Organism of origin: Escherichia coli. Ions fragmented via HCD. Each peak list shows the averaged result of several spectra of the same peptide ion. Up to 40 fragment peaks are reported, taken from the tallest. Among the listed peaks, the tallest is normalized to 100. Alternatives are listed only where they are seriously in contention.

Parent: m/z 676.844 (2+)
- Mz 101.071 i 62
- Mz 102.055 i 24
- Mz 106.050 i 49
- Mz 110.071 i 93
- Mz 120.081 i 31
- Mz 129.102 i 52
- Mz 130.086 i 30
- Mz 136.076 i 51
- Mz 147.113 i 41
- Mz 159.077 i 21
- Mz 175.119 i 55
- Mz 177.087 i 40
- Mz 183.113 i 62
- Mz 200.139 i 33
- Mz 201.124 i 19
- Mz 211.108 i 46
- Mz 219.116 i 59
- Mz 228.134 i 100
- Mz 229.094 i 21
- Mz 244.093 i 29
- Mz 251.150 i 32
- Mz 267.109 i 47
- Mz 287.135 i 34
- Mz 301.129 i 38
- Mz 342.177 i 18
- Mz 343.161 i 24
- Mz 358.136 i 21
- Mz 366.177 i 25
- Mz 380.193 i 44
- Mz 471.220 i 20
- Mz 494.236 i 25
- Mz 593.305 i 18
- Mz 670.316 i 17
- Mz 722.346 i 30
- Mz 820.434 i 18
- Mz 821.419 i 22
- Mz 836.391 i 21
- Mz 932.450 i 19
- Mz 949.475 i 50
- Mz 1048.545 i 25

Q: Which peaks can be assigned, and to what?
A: 106.050 [y1], 177.087 [y2], 670.316 [y6], 228.134 [b2], 342.177 [b3], 471.220 [b4], 820.434 [b7], 949.475 [b8], 1048.545 [b9], 159.077 [y2-H2O], 287.135 [y3-H2O], 211.108 [b2-NH3], 932.450 [b8-NH3], 200.139 [a2], 343.161 [internal-NEV], 358.136 [internal-NNE], 366.177 [internal-HEV], 380.193 [internal-LHE], 494.236 [internal-HEVQ], 101.071 [immonium Q], 102.055 [immonium E], 110.071 [immonium H]

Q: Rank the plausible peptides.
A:
  LNNEVLHEVQAS | very strong, 99%

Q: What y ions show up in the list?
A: y1, y2 and y6.

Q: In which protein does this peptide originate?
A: Inner membrane protein YjcH (yjcH, P0AF54), residues 93 to 104.

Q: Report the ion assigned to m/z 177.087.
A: m/z 177.087 is identified as y2, representing the last 2 residues (AS), charge 1+.